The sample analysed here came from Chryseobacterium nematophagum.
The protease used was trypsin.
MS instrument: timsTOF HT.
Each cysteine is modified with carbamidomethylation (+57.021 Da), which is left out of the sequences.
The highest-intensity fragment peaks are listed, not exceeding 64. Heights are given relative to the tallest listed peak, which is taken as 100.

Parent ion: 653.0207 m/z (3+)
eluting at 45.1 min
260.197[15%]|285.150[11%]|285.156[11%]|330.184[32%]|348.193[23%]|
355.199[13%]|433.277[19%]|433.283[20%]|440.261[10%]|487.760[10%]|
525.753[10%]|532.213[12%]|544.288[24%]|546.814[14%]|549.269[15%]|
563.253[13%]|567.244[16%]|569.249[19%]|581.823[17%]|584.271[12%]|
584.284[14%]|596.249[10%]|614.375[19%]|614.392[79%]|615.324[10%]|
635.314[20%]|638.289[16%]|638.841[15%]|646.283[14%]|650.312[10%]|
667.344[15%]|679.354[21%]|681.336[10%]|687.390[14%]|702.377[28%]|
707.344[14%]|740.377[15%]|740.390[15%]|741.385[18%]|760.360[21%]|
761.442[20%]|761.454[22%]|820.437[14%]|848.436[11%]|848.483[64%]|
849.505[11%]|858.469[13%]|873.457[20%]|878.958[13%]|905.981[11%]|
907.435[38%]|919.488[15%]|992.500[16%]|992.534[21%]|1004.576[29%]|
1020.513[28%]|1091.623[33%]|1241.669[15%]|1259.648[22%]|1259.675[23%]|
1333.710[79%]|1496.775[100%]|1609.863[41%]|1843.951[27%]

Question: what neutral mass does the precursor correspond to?
Mass (neutral) 1956.040 Da, computed as (m/z − 1.00728) × 3.

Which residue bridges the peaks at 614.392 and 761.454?
It works out to 147.062, which fits phenylalanine (F) (residue mass 147.068).

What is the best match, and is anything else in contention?
LSFIYGNASGVSFPEKLK, probability 99%

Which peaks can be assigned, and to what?
1496.78 → y14
614.39 → y5
1333.71 → y13
848.48 → y7
1609.86 → y15
1091.62 → y10
330.18 → b3-H2O
1004.58 → y9
1843.95 → y17
348.19 → b3
1259.68 → y12-NH3
761.45 → y6
581.82 → y11^2+
992.50 → b10-H2O
260.20 → y2
638.84 → y12^2+
740.38 → y14-NH3^2+
878.96 → y16^2+
355.20 → int(PEK)
848.44 → b8-H2O
905.98 → b17^2+
615.32 → y17^3+